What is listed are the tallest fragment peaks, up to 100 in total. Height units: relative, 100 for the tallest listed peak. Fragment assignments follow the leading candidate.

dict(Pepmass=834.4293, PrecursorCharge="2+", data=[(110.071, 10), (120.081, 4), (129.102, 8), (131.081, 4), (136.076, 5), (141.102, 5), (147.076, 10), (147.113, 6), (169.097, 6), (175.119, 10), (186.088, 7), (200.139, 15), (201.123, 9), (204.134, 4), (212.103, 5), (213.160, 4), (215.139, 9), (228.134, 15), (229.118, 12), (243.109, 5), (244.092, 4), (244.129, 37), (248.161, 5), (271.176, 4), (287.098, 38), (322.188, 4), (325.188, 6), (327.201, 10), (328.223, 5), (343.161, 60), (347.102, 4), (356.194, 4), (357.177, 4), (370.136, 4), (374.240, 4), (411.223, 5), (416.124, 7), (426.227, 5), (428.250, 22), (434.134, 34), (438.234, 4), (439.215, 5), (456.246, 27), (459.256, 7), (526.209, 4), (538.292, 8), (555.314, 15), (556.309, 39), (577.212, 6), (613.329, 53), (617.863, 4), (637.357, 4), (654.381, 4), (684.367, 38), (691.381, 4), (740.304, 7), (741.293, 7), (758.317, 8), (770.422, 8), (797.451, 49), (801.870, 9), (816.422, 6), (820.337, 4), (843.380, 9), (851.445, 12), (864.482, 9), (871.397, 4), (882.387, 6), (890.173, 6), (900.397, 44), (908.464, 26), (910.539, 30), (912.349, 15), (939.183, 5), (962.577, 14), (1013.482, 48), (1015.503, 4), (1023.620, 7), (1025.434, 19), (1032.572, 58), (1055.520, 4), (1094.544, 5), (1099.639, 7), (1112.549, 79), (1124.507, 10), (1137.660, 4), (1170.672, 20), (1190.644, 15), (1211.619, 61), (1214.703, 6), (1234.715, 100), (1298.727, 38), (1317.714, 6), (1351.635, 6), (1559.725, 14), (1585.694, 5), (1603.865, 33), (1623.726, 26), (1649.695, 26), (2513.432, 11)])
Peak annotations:
  1234.72 y13
  1112.55 b11
  613.33 y7
  797.45 y9
  556.31 y6
  684.37 y8
  287.10 b3
  434.13 b4
  910.54 y10
  758.32 b7
  129.10 y1-H2O
  1023.62 y11
  740.30 b7-H2O
  741.29 b7-NH3
  416.12 b4-H2O
  459.26 y5
  147.11 y1
  325.19 PNL internal
  691.38 y14 2+
  204.13 y2
  617.86 y13 2+
  370.14 b4-CH4SO
  871.40 b8
  1055.52 b10
  1137.66 y12
Proposed peptide: DGNM[Oxidation]PNLILAGPPGTGK - fairly high
Modified residues: oxidation on M4
Precursor mass error: +5.5 ppm
Matched intensity: 36%
Bond coverage: 12 of 16
Measured neutral mass: 1666.844 Da
Residues the ladder does not order: D1-N3, P13-T15

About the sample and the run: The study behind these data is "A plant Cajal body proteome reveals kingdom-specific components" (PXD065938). Biological source: Nicotiana benthamiana. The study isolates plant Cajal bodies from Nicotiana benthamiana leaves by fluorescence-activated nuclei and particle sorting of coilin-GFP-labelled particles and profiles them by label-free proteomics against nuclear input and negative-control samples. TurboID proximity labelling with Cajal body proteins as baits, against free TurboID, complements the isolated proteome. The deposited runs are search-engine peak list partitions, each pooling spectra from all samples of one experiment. Sample details: material: leaf nuclear fractions and isolated Cajal bodies; extract: fluorescence-activated sorted nuclei and particles, crosslink reversed; method: label-free, Orbitrap Exploris 480, top20 HCD; pooled peak list. The proteins had been digested by trypsin. Fragment m/z values are singly charged equivalents where a charge could be assigned, and as recorded otherwise.